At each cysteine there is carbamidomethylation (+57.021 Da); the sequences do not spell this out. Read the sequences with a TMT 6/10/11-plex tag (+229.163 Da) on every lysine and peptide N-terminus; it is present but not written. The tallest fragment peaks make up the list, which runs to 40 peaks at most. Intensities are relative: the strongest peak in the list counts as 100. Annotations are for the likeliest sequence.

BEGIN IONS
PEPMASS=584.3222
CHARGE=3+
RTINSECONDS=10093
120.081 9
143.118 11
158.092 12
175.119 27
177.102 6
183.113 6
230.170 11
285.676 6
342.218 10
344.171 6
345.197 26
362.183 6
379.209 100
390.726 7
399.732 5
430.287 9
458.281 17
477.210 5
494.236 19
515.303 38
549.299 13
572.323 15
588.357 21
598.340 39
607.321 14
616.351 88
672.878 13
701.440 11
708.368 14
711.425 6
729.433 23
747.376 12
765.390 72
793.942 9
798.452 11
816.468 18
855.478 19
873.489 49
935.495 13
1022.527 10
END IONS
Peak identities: imm. F at 120.08, y1-NH3 at 158.09, y1 at 175.12, whole tag at 230.17, b1 at 345.20, y3-NH3 at 362.18, y3 at 379.21, a2 at 430.29, b2 at 458.28, y4-NH3 at 477.21, y4 at 494.24, b3 at 515.30, a4 at 588.36, b4-H2O at 598.34, y5 at 607.32, b4 at 616.35, a5 at 701.44, y6 at 708.37, b5-H2O at 711.43, b5 at 729.43, y7-H2O at 747.38, y7 at 765.39, b6-H2O at 798.45, b6 at 816.47, b7-H2O at 855.48, b7 at 873.49, y9 at 935.50, y10 at 1022.53
Best hit: DLGTLSGIGTLDGFR
Certainty: firm
Elemental formula: C74[13C]4H128N19[15N]O25 | Monoisotopic mass: 1749.9464 Da | Precursor error: -0.9 ppm | Matched intensity: 87% | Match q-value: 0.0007 | Species: Homo sapiens | Measured neutral mass: 1749.945 Da | Specificity: one end was not made by the enzyme

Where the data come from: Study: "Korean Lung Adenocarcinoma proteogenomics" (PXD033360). Sample organism: Homo sapiens. Experimental condition: material: lung tissue; clinical group: never-smoker lung adenocarcinoma without EGFR or ALK alteration; extract: tryptic peptides, high-pH reversed-phase fraction, global proteome; fraction: 7. Proteins were subjected to digestion with trypsin. Fragment spectra were generated by HCD and measured on Q Exactive.